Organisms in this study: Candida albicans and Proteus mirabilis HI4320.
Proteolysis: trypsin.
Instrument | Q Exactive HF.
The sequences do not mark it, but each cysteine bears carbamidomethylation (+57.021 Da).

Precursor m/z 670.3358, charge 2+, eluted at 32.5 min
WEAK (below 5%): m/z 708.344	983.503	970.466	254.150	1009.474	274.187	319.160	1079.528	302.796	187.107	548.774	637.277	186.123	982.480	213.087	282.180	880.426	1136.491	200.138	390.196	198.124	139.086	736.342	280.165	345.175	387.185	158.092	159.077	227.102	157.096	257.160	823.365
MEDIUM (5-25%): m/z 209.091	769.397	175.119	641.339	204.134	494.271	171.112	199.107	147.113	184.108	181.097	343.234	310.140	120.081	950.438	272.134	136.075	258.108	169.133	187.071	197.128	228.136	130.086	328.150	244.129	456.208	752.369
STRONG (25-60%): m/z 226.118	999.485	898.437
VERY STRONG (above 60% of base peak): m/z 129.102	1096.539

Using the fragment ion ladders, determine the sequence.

The precursor's neutral mass is 1338.657 Da, given m/z 670.3358 and charge 2+.

y series (read from the C-terminus; start 19.018, water plus a proton):
y1 175.119: +156.101 = R
y2 274.187: +99.068 = V
y4 494.271: +220.084 = a gap that could be G + Y
y5 641.339: +147.068 = F
y6 769.397: +128.058 = Q
y7 898.437: +129.040 = E
y8 999.485: +101.048 = T
y9 1096.539: +97.054 = P
Subtracting the last y ion from MH+: 243.13 = a gap that could be D + K, or R + S

Putting the steps together: (243.13 Da)PTEQF(220.084 Da)VR. This is not a full sequence.

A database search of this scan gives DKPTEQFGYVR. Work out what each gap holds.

243.13 = DK (calculated 243.122)
220.084 = GY (calculated 220.085)
Total: 1338.657 Da calculated, 1338.657 Da from the precursor.

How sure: high
Peak labels: imm(F) = 120.081 | imm(Y) = 136.075 | y(1)-NH3 = 158.092 | int PT-CO = 171.112 | y(1) = 175.119 | int PT-H2O = 181.097 | int PT = 199.107 | b(2)-H2O = 226.118 | b(2)-NH3 = 227.102 | b(2) = 244.129 | y(2)-NH3 = 257.160 | int EQ = 258.108 | y(2) = 274.187 | int PTE-H2O = 310.140 | int PTE = 328.150 | int PTEQ = 456.208 | y(4) = 494.271 | y(9)²⁺ = 548.774 | y(5) = 641.339 | y(6)-NH3 = 752.369 | y(6) = 769.397 | y(7)-H2O = 880.426 | y(7) = 898.437 | y(8) = 999.485 | y(9) = 1096.539